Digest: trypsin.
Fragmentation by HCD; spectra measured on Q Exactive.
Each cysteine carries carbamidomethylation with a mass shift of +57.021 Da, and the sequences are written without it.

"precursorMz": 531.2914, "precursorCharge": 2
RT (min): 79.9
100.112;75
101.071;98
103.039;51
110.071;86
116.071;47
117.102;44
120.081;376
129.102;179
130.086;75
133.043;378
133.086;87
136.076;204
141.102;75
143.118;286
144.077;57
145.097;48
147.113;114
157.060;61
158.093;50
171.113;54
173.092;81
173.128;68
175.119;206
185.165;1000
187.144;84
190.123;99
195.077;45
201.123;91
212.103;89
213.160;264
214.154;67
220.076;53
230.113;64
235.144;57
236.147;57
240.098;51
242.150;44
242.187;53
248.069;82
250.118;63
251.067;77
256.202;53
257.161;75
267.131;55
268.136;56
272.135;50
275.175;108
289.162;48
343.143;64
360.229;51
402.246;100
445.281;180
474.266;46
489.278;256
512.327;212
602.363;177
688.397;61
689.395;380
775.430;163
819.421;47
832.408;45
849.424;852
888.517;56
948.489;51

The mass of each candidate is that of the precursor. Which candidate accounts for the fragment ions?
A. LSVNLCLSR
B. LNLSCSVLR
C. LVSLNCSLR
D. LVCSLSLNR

Which one? D, LVCSLSLNR.

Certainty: 99%
Matched peaks:
immonium C(cam): 133.043
y1-NH3+: 158.093
internal SL-CO: 173.128
y1+: 175.119
a2+: 185.165
internal SL: 201.123
b2+: 213.160
internal CS-CO: 220.076
internal CS: 248.069
y2-NH3+: 272.135
y2+: 289.162
y3+: 402.246
y4+: 489.278
y5+: 602.363
y6+: 689.395
y7+: 849.424
y8+: 948.489